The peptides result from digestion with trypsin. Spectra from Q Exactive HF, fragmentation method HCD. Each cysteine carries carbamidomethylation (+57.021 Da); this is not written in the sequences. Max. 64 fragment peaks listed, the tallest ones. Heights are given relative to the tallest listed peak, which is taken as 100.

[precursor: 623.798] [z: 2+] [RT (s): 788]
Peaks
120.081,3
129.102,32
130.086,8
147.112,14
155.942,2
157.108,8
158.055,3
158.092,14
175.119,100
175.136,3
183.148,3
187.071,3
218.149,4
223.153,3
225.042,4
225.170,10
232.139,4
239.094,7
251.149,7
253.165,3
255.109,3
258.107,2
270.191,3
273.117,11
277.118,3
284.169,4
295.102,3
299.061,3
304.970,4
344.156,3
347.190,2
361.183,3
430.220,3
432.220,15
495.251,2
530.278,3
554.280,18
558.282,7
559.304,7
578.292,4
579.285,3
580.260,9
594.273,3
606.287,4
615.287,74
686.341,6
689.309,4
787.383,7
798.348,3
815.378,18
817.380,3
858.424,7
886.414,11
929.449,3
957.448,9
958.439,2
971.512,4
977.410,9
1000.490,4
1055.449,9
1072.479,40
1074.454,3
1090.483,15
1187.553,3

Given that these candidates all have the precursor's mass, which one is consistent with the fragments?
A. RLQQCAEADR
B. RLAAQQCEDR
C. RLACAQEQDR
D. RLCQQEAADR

D fits best.

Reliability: 0.99
What each peak is:
- y1, 175.119
- y3, 361.183
- y4, 432.220
- y6, 689.309
- y7, 817.380
- y8, 977.410
- y9, 1090.483
- b2, 270.191
- b3, 430.220
- b4, 558.282
- b5, 686.341
- b6, 815.378
- b7, 886.414
- b8, 957.448
- b9, 1072.479
- y1-H2O, 157.108
- y1-NH3, 158.092
- y2-NH3, 273.117
- y3-NH3, 344.156
- b2-NH3, 253.165
- b6-NH3, 798.348
- b9-NH3, 1055.449
- a6, 787.383
- a7, 858.424
- precursor-NH3²⁺, 615.287
- internal AD, 187.071
- internal QE, 258.107